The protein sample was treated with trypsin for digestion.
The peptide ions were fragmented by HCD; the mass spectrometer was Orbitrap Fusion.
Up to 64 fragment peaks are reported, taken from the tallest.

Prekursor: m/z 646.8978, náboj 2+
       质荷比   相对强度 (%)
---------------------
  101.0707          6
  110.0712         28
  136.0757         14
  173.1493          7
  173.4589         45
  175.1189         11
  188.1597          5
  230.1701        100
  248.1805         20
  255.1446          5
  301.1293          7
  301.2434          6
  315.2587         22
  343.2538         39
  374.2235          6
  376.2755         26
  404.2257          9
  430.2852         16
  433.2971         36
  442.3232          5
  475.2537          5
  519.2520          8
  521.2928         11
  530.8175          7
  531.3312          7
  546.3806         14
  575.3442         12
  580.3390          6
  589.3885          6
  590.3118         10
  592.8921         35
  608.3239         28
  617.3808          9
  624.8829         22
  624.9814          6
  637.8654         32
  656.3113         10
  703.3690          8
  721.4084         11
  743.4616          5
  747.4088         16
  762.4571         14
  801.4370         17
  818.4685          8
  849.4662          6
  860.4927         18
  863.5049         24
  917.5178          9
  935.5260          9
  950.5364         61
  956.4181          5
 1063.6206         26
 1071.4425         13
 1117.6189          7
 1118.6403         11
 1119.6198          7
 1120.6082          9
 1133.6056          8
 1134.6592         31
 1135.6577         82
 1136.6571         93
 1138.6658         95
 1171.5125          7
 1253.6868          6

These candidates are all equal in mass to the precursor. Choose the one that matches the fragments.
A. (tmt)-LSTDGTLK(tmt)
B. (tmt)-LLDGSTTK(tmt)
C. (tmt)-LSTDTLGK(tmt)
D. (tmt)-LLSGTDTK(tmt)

Which one? C, (tmt)-LSTDTLGK(tmt). Matched b and y ions by option: 9 for A, 4 for B, 12 for C and 4 for D.

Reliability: 0.99
Peaks accounted for: 230.1701 tag ion, 315.2587 a1, 343.2538 b1, 376.2755 y1, 430.2852 b2, 433.2971 y2, 531.3312 b3, 546.3806 y3, 747.4088 b5, 762.4571 y5, 860.4927 b6, 863.5049 y6, 917.5178 b7, 950.5364 y7